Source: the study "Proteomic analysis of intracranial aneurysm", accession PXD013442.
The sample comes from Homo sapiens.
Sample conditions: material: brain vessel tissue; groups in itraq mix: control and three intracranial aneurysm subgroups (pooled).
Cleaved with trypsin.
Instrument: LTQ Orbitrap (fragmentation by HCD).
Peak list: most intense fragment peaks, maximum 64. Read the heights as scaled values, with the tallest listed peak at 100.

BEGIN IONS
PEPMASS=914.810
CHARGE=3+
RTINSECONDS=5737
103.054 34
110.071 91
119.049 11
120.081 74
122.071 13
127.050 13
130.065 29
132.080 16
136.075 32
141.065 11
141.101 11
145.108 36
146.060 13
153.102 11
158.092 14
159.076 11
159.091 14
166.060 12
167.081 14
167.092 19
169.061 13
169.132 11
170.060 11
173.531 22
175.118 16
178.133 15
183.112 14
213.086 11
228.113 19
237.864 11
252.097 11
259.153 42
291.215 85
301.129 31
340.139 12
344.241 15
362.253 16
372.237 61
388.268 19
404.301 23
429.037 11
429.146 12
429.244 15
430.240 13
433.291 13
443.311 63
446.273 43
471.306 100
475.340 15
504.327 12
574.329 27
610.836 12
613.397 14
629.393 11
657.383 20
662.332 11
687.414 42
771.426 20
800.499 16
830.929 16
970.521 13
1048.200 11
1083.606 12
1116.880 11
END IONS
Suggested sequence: [+144.1021]-NLVWNAGALHYSDEVEIIQGLTR - 0.99
Elemental formula: C120[13C]3H192N33[15N]O37 | Explained intensity: 50% | Source protein: Collagen alpha-1(VI) chain (COL6A1, P12109) | Position in protein: 83-105
Fragment matches: 471.306 [b_3]; 110.071 [imm. H]; 443.311 [a_3]; 372.237 [b_2]; 446.273 [y_4]; 687.414 [y_6]; 259.153 [b_1]; 145.108 [cleaved tag]; 136.075 [imm. Y]; 301.129 [internal WN]; 574.329 [y_5]; 771.426 [b_5]; 657.383 [b_4]; 175.118 [y_1]; 800.499 [y_7]; 429.244 [y_4-NH3]; 344.241 [a_2]; 158.092 [y_1-NH3]; 159.091 [imm. W]; 970.521 [b_8]; 1083.606 [b_9]; 610.836 [b_10^2+]